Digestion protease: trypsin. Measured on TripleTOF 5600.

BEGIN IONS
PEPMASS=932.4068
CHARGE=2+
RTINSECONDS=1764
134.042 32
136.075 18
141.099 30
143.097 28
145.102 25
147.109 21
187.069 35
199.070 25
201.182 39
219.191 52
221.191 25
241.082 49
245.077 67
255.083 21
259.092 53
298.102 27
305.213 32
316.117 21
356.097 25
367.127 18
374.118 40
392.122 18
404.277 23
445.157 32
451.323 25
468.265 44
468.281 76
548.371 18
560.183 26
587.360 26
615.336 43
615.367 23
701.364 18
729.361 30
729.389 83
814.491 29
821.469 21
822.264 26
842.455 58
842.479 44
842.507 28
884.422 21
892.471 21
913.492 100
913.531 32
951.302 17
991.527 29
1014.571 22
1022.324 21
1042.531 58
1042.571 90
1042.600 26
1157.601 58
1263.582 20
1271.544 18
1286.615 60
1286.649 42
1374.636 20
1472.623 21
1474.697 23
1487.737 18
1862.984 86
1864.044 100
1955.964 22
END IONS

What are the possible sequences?
1. [iTRAQ8plex]-YFNIAEN[Deamidated]EGEEED, 95%

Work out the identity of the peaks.
136.075 [immonium Y], 245.077 [y2-H2O], 305.213 [cleaved tag], 374.118 [y3-H2O], 392.122 [y3], 445.157 [internal AEN[Deamidated]E], 468.281 [b1], 560.183 [y5-H2O], 587.360 [a2], 615.336 [b2], 729.389 [b3], 822.264 [y7], 842.479 [b4], 913.492 [b5], 951.302 [y8], 1022.324 [y9], 1042.571 [b6], 1157.601 [b7], 1286.615 [b8]

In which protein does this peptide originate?
60S ribosomal protein (Ahy_A06g027370, A0A444YJU5), residues 112 to 124.

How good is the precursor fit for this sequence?
The expected m/z is 932.4073, making the error -0.6 ppm.

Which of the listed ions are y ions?
y3, y7, y8 and y9.

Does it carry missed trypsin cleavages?
No, none.